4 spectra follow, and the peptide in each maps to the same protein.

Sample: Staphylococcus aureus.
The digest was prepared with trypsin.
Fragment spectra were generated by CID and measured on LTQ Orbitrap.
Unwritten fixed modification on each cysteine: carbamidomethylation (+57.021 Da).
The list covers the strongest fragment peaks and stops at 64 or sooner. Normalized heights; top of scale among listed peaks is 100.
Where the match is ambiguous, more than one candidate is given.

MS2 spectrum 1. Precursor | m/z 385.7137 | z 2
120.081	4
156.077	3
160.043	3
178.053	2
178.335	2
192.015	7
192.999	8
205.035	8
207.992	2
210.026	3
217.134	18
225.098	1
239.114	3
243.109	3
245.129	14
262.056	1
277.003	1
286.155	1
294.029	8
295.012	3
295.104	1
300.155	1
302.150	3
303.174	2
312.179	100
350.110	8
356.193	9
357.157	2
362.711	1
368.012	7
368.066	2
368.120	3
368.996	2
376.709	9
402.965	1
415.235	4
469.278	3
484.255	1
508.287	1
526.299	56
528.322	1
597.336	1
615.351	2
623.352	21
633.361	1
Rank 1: FPGLISH
Probability: 99%
Peak annotations: 120.081 (imm. F) | 156.077 (y1) | 217.134 (a2) | 225.098 (y2-H2O) | 243.109 (y2) | 245.129 (b2) | 302.150 (b3) | 303.174 (y6-H2O 2+) | 312.179 (y6 2+) | 356.193 (y3) | 376.709 (precursor-H2O 2+) | 415.235 (b4) | 469.278 (y4) | 508.287 (y5-H2O) | 526.299 (y5) | 528.322 (b5) | 597.336 (b6-H2O) | 615.351 (b6) | 623.352 (y6)

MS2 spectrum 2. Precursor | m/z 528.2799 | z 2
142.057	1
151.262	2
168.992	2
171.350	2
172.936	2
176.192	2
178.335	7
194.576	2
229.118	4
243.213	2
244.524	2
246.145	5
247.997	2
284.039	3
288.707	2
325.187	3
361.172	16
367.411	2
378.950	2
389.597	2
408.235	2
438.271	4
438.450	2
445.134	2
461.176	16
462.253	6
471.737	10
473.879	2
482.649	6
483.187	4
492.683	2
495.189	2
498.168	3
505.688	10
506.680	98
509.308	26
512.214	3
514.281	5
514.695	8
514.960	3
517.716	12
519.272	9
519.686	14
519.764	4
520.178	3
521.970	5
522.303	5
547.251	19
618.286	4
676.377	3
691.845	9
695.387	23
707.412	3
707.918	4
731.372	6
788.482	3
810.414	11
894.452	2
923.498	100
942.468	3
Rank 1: NPILAWDLN
Probability: 99%
Peak annotations: 229.118 (y2-NH3) | 246.145 (y2) | 325.187 (b3) | 361.172 (y3) | 438.271 (b4) | 509.308 (b5) | 519.272 (precursor-H2O 2+) | 519.764 (precursor-NH3 2+) | 547.251 (y4) | 618.286 (y5) | 695.387 (b6) | 731.372 (y6) | 810.414 (b7) | 923.498 (b8)

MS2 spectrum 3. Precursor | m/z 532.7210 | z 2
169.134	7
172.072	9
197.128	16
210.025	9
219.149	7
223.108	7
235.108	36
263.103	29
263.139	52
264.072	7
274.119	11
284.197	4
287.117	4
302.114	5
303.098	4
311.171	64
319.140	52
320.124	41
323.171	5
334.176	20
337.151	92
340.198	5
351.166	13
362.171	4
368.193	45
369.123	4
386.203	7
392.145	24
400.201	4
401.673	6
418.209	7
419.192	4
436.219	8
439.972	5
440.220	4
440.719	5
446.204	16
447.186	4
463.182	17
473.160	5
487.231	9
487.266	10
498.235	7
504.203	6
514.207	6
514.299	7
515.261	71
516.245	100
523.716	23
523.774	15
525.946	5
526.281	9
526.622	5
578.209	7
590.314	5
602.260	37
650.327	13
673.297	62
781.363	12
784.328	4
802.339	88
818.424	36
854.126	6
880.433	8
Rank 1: DFEADSLMH
Probability: 99%
Peak annotations: 235.108 (a2) | 263.103 (b2) | 287.117 (y2) | 337.151 (y6 2+) | 392.145 (b3) | 400.201 (y3) | 401.673 (y7 2+) | 463.182 (b4) | 487.231 (y4) | 523.716 (precursor-H2O 2+) | 578.209 (b5) | 602.260 (y5) | 673.297 (y6) | 784.328 (y7-H2O) | 802.339 (y7)

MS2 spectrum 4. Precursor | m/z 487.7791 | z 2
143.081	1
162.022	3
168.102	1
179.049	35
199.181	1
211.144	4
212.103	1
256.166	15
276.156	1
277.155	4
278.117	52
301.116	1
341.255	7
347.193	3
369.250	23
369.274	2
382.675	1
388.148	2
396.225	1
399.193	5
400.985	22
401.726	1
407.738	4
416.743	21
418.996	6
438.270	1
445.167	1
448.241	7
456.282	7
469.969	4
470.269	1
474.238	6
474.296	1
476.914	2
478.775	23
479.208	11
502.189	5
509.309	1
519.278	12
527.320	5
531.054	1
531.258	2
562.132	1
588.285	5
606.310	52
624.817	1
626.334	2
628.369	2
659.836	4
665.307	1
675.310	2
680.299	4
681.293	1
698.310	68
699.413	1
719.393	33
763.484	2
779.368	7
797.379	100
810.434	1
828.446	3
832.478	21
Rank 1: AALLSATAEK
Probability: 99%
Peak annotations: 143.081 (b2) | 256.166 (b3) | 276.156 (y2) | 341.255 (a4) | 347.193 (y3) | 369.250 (b4) | 407.738 (y8-H2O 2+) | 416.743 (y8 2+) | 438.270 (b5-H2O) | 448.241 (y4) | 456.282 (b5) | 478.775 (precursor-H2O 2+) | 509.309 (b6-H2O) | 519.278 (y5) | 527.320 (b6) | 606.310 (y6) | 628.369 (b7) | 719.393 (y7) | 810.434 (b9-H2O) | 828.446 (b9) | 832.478 (y8)

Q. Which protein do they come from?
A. Uncharacterized epimerase/dehydratase SAV0553 (SAV0553, Q99W56).

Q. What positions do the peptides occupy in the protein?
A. DFEADSLMH (66-74), AALLSATAEK (76-85), NPILAWDLN (86-94), FPGLISH (169-175).

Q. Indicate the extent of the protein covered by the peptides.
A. Covered residues: 35/321 (11%).